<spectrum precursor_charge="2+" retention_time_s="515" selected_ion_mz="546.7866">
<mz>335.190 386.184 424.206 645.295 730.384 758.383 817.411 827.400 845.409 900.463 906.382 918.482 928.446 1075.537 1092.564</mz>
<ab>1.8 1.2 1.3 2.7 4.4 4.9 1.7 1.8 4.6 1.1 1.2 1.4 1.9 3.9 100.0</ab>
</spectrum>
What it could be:
  RNDATSISTK (confidence 90%)
Modified residues: none; Chemical formula: C43H77N15O18; Explained intensity: 93%; Cleavages seen: 4 of 9; Organism: Flavobacterium johnsoniae; Precursor neutral mass: 1091.559 Da
Assigned peaks: 335.190 y3, 386.184 b3, 645.295 b6, 730.384 a7, 758.383 b7, 817.411 a8, 827.400 b8-H2O, 845.409 b8, 928.446 b9-H2O, 1092.564 parent

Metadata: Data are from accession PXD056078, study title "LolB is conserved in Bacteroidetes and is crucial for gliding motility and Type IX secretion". Taxonomy: Flavobacterium johnsoniae. The proteins had been digested by trypsin. MS instrument: timsTOF Pro.